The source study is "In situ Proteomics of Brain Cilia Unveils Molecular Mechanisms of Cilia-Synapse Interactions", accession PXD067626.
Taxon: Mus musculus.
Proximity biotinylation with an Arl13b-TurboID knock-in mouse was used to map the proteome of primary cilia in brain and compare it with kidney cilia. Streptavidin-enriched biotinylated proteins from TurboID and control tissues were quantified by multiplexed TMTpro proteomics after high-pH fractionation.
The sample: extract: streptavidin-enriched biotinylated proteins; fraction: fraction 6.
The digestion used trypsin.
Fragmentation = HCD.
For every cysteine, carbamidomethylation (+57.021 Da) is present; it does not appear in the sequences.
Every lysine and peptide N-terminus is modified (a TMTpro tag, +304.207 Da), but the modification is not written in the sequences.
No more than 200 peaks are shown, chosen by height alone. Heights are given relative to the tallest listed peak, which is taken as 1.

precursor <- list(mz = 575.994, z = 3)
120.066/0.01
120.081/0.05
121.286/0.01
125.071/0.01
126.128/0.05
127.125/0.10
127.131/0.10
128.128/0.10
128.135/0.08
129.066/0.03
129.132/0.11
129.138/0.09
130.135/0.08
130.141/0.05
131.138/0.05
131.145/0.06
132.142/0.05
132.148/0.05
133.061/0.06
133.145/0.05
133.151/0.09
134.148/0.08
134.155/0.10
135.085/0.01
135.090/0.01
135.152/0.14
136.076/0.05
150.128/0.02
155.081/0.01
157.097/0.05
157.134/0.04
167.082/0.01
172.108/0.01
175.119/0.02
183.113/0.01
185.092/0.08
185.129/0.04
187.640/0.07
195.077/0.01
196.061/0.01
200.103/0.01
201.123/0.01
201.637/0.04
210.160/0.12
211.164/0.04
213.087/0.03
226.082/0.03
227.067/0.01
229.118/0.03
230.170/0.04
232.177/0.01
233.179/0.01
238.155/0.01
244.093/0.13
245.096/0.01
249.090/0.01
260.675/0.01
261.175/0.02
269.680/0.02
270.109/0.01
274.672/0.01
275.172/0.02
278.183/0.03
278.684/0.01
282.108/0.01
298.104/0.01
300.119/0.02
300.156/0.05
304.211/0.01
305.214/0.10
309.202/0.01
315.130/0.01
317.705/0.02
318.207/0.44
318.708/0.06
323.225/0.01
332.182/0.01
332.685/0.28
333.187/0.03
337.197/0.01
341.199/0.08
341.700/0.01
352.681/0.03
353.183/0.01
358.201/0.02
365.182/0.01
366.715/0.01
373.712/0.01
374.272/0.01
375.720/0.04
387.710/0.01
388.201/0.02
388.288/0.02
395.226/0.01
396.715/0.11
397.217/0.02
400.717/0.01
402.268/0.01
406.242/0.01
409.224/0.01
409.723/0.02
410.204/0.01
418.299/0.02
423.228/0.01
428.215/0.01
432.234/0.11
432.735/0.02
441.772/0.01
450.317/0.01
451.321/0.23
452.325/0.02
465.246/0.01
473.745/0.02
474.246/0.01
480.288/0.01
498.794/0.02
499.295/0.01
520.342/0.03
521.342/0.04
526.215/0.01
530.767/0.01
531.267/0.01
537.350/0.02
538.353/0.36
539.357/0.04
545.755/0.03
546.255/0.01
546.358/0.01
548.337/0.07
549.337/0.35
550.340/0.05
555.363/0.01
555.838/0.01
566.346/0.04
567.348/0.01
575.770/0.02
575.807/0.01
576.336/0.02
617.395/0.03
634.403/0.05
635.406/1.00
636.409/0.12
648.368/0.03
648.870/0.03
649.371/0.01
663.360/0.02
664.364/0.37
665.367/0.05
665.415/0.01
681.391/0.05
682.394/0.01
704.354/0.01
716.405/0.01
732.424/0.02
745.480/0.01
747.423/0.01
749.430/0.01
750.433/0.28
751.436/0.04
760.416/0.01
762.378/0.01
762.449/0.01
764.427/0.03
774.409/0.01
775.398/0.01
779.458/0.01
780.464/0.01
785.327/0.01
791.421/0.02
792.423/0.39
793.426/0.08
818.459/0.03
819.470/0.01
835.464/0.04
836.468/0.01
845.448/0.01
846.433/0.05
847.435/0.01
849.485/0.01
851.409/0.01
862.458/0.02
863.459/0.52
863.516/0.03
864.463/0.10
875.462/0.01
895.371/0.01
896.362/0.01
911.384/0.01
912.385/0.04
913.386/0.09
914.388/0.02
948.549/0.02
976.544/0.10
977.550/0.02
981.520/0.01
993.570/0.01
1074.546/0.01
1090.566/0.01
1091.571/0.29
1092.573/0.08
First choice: PFDQALDPSK
Certainty: confident
Modified residues: only the fixed ones
Intensity explained: 74%
Bonds covered: 9 of 9
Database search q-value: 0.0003
Neutral mass: 1724.960 Da
Fragment matches:
y1	451.32
y2	538.35
y2^2+	269.68
y3	635.41
y3^2+	318.21
y4	750.43
y4^2+	375.72
y5	863.52
b1	402.27
b2	549.34
b3	664.36
b4	792.42
b5	863.46
b6	976.54
b7	1091.57
y2-18	520.34
y2-18^2+	260.68
y3-18	617.40
y3-18^2+	309.20
y4-18	732.42
y4-18^2+	366.72
b4-18	774.41
b4-17	775.40
b5-18	845.45
b5-17	846.43
b7-17	1074.55
a1	374.27
a2	521.34
a4	764.43
a5	835.46
a6	948.55
int. PS-28	157.10
int. AL-28	157.13
int. PS-18	167.08
int. QA-28	172.11
int. PS	185.09
int. AL	185.13
int. QA	200.10
int. LD-28	201.12
int. DP	213.09
int. LD	229.12
int. DQ	244.09
int. DPS-18	282.11
int. DPS	300.12
int. ALD	300.16
int. DQA	315.13
int. DQAL	428.22
imm. F	120.08
tag ion	305.21
tag reporter	126.13
tag reporter	127.13
tag reporter	127.13
tag reporter	128.13
tag reporter	128.14
tag reporter	129.13
tag reporter	129.14
tag reporter	130.14
tag reporter	130.14
tag reporter	131.14
tag reporter	131.15
tag reporter	132.14
tag reporter	132.15
tag reporter	133.15
tag reporter	133.15
tag reporter	134.15
tag reporter	134.16
tag reporter	135.15
int. DQ isotope	245.10
y3^2+ isotope	318.71
y1 isotope	452.33
y2 isotope	539.36
b2 isotope	550.34
y3 isotope	636.41
b3 isotope	665.37
y4 isotope	751.44
b4 isotope	793.43
a5 isotope	836.47
b5-17 isotope	847.44
b5 isotope	864.46
b6 isotope	977.55
b7 isotope	1092.57